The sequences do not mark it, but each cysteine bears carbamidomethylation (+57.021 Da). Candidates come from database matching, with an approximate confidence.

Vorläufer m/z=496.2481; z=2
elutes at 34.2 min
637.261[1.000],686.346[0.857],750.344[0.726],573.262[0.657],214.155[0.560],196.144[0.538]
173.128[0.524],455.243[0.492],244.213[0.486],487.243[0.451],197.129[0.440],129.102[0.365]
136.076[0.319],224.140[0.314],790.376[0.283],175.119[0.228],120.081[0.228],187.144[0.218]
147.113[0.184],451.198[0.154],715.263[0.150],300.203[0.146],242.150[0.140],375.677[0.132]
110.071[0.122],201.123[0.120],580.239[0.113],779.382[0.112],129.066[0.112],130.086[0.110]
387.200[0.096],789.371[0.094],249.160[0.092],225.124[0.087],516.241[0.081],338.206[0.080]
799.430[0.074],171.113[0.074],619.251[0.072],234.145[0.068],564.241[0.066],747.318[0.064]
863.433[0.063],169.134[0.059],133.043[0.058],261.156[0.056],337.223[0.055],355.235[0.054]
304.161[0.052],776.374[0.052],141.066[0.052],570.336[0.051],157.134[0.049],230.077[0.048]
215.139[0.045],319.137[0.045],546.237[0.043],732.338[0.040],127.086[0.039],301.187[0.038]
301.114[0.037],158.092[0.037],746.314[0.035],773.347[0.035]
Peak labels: y_5 (637.261), y_6-CH4SO (686.346), y_6 (750.344), y_5-CH4SO (573.262), a_2 (214.155), prec-H2O²⁺ (487.243), b_2-H2O (224.140), y_1 (175.119), y_3 (451.198), b_2 (242.150), y_6²⁺ (375.677), y_4 (580.239), y_3-CH4SO (387.200), b_2-NH3 (225.124), y_4-CH4SO (516.241), b_3-NH3 (338.206), y_7-CH4SO (799.430), y_5-H2O (619.251), y_7 (863.433), b_3-H2O (337.223), b_3 (355.235), y_2 (304.161), y_5²⁺ (319.137), y_6-H2O (732.338), y_1-NH3 (158.092)
Likeliest peptide: QLLGEM[+15.9949]ER
Estimated confidence: secure, 99%
Modifications: oxidation on M6
Molecular formula: C40H70N12O15S
Calculated monoisotopic mass: 990.4804 Da
Matched intensity: 50%
Backbone bonds with an ion: 7 of 7
Source protein: CCT-beta (EHI_103270, C4LVH2)
Species: Entamoeba histolytica

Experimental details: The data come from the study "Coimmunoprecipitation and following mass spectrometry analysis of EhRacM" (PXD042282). The sample was taken from Entamoeba histolytica HM-1:IMSS. The sample was digested using trypsin. The mass spectrometer was Orbitrap Fusion Lumos.